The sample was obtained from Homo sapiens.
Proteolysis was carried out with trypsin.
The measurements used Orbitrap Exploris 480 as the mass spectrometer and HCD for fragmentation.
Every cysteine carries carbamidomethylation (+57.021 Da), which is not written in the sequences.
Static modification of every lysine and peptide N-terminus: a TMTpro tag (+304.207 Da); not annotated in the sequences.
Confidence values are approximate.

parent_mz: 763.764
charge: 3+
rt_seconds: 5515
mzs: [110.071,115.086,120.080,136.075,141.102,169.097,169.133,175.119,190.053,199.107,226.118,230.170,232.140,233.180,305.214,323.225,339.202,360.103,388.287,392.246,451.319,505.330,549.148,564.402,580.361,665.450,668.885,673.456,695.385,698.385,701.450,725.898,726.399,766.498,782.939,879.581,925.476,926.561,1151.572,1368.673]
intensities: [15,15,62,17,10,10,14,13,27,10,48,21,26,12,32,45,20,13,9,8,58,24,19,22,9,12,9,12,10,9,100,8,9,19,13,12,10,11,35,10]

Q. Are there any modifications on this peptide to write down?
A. No, nothing to report.

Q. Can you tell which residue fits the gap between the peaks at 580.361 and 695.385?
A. The gap amounts to 115.024; the matching residue is aspartate (D) at residue mass 115.027.

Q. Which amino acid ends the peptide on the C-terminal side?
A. Lysine, symbol K.

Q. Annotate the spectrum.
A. y1 451.319 | y2 580.361 | y3 695.385 | y5 925.476 | y7 1151.572 | b1 392.246 | b2 505.330 | b4 701.450 | b6 926.561 | a4 673.456 | internal PQL 339.202 | whole tag 305.214

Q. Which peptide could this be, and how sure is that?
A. SLPVPQLVPETEDEK (prob. 99%)

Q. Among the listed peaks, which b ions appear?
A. b1, b2, b4 and b6.